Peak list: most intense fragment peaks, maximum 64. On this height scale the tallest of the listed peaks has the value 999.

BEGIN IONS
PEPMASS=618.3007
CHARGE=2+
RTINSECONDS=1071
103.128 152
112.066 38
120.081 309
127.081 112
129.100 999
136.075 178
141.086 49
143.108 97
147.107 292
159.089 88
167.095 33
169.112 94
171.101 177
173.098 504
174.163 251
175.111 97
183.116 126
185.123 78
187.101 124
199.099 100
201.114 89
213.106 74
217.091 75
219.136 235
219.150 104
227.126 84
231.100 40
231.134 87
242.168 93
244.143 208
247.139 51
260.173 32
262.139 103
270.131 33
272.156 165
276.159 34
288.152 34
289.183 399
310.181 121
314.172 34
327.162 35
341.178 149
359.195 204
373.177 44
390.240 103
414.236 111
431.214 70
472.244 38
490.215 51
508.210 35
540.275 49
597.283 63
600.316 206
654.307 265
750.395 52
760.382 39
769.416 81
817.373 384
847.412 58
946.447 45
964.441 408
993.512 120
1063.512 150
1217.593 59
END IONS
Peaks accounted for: y2 (310.181), y4 (540.275), y5 (597.283), y6 (654.307), y7 (817.373), y8 (964.441), y9 (1063.512), b3 (272.156), y8-18 (946.447), F immonium (120.081), Y immonium (136.075)
Peptide call: TAVFYGGTEYK 0.99
Modified residues: none | Monoisotopic mass: 1234.5870 Da

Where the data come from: Digestion enzyme: trypsin.